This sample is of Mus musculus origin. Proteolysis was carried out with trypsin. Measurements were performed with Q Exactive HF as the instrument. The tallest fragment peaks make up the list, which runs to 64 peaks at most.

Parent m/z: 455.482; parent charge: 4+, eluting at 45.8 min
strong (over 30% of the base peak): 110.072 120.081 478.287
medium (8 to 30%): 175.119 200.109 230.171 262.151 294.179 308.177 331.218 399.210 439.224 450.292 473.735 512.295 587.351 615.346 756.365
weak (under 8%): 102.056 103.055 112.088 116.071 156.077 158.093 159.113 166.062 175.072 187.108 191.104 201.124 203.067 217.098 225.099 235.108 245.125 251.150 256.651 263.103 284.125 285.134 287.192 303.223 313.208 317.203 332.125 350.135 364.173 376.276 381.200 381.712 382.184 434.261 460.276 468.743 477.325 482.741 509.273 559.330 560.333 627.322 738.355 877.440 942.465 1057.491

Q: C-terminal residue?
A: R = arginine.

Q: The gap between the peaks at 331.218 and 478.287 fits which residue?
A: A difference of 147.069 is observed; it matches phenylalanine (F), residue mass 147.068.

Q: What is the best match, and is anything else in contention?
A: [TMT6plex]-TFHFDSVEDIHSR
Confidence: very strong, 99%

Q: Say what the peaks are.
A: [(102.056, "immonium E"), (110.072, "immonium H"), (112.088, "immonium R-NH3"), (120.081, "immonium F"), (158.093, "y(1)-NH3"), (159.113, "internal SV-CO"), (175.072, "internal DS-CO"), (175.119, "y(1)"), (187.108, "internal SV"), (191.104, "y(3)-H2O²⁺"), (200.109, "y(3)²⁺"), (203.067, "internal DS"), (225.099, "internal HS"), (230.171, "tag ion"), (235.108, "internal FD-CO"), (245.125, "y(2)-NH3"), (251.150, "internal IH"), (256.651, "y(4)²⁺"), (262.151, "y(2)"), (263.103, "internal FD"), (285.134, "internal FH"), (303.223, "a(1)"), (308.177, "b(3)²⁺"), (331.218, "b(1)"), (332.125, "internal FDS-H2O"), (350.135, "internal FDS"), (381.200, "y(3)-H2O"), (381.712, "b(4)²⁺"), (382.184, "y(3)-NH3"), (399.210, "y(3)"), (439.224, "b(5)²⁺"), (450.292, "a(2)"), (460.276, "b(2)-H2O"), (473.735, "b(6)-H2O²⁺"), (478.287, "b(2)"), (482.741, "b(6)²⁺"), (512.295, "y(4)"), (587.351, "a(3)"), (615.346, "b(3)"), (627.322, "y(5)"), (738.355, "y(6)-H2O"), (756.365, "y(6)"), (877.440, "b(5)"), (942.465, "y(8)"), (1057.491, "y(9)")]

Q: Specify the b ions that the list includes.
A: b1, b2, b3, b4, b5 and b6.

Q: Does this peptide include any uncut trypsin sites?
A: Count: 0.

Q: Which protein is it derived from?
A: Leukocyte elastase inhibitor A (Serpinb1a, Q9D154), residues 57 to 69.

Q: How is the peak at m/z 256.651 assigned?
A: m/z 256.651 is y(4)²⁺: the last 4 residues (IHSR), charge 2+.